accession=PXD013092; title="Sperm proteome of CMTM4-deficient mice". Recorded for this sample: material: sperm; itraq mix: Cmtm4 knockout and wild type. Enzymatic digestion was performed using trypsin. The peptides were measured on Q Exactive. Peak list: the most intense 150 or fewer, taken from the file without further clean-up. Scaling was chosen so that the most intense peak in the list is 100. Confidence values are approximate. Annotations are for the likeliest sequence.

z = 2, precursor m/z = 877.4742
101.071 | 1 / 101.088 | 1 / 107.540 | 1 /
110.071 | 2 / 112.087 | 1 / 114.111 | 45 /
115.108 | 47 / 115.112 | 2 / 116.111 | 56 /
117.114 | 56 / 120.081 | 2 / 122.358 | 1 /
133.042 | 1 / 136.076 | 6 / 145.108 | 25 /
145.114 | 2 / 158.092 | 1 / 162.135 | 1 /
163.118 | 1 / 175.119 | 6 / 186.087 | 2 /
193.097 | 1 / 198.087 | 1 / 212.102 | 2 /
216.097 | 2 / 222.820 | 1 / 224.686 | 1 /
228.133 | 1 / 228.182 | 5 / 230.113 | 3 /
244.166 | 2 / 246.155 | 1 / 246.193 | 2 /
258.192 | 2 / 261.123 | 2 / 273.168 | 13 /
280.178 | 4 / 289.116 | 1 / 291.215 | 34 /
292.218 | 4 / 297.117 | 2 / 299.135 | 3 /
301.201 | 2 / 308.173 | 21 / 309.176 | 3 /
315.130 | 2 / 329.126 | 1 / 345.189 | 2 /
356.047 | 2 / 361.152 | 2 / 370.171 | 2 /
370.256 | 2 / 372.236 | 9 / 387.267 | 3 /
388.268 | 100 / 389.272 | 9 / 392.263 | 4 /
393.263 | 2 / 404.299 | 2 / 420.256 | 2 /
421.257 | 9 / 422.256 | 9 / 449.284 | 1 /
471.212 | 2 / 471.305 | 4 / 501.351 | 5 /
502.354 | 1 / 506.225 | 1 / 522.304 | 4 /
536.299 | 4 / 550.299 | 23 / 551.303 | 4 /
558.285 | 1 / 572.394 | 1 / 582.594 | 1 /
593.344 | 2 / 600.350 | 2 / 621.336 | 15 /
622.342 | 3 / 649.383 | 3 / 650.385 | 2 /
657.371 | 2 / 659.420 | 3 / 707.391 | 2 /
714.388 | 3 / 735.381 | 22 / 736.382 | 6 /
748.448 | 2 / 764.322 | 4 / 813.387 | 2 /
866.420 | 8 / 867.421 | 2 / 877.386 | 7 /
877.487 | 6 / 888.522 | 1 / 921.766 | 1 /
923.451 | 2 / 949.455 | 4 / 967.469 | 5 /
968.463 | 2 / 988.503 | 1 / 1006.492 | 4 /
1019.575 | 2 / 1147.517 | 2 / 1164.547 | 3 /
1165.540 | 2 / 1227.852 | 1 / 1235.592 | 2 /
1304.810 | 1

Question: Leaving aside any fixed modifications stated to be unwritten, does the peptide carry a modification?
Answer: Yes, as follows: an iTRAQ 4-plex tag on the N-terminus and an iTRAQ 4-plex tag on K13.

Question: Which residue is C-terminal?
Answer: K (lysine).

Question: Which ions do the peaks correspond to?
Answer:
* 291.215 = y1 +K[iTRAQ4plex]
* 388.268 = y2 +P
* 501.351 = y3 +L
* 572.394 = y4 +A
* 659.420 = y5 +S
* 888.522 = y7 +TQ
* 1019.575 = y8 +M
* 308.173 = b1 +[iTRAQ4plex]-Y
* 421.257 = b2 +L
* 550.299 = b3 +E
* 621.336 = b4 +A
* 735.381 = b5 +N
* 866.420 = b6 +M
* 967.469 = b7 +T
* 370.256 = y2-H2O
* 949.455 = b7-H2O
* 1164.547 = b9-H2O
* 1235.592 = b10-H2O
* 280.178 = a1
* 522.304 = a3
* 593.344 = a4
* 158.092 = internal AN-CO
* 186.087 = internal AN
* 198.087 = internal QS-H2O
* 212.102 = internal TQ-H2O
* 216.097 = internal QS
* 230.113 = internal TQ
* 297.117 = internal EAN-H2O
* 315.130 = internal EAN
* 361.152 = internal MTQ
* 101.071 = imm(Q)
* 136.076 = imm(Y)
* 145.108 = cleaved tag
* 114.111 = reporter
* 115.108 = reporter
* 115.112 = reporter
* 116.111 = reporter
* 117.114 = reporter
* 292.218 = y1 iso1
* 309.176 = b1 iso1
* 389.272 = y2 iso1
* 502.354 = y3 iso1
* 551.303 = b3 iso1
* 622.342 = b4 iso1
* 736.382 = b5 iso1
* 867.421 = b6 iso1
* 1165.540 = b9-H2O iso1

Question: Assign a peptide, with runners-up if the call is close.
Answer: [iTRAQ4plex]-YLEANMTQSALPK[iTRAQ4plex] (very high)

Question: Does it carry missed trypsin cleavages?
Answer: It has none.

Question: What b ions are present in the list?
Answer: b1, b2, b3, b4, b5, b6 and b7.

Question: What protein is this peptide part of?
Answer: Obg-like ATPase 1 (Ola1, Q9CZ30), residues 282 to 294.